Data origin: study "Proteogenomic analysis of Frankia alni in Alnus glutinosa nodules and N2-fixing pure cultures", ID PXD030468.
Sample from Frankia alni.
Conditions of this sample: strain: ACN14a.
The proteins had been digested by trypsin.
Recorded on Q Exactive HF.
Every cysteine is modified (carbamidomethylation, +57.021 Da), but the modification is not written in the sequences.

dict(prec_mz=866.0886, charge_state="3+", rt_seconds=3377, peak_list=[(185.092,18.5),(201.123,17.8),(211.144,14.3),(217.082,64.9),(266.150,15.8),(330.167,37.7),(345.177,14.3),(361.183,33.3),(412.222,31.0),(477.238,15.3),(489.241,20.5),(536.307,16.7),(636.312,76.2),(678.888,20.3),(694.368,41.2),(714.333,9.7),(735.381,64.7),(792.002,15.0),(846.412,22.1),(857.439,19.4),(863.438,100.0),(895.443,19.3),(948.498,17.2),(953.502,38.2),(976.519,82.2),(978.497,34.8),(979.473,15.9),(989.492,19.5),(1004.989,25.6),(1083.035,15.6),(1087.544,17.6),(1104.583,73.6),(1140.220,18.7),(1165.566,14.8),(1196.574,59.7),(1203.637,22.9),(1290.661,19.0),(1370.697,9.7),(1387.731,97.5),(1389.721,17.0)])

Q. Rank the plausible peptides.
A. SEIFTTAEDSQPSVQIQVFQGER
Chance of being right: 99%

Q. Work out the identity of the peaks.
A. 863.438: y7 | 1387.731: y12 | 976.519: y8 | 636.312: y5 | 1104.583: y9 | 217.082: b2 | 735.381: y6 | 694.368: y12 2+ | 330.167: b3 | 361.183: y3 | 412.222: int. QPSV | 1203.637: y10 | 846.412: y7-NH3 | 489.241: y4 | 1290.661: y11 | 185.092: int. PS | 1087.544: y9-NH3 | 477.238: b4 | 1370.697: y12-NH3

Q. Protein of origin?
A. Chaperone protein DnaK (dnaK, Q0RBC4), residues 396 to 418.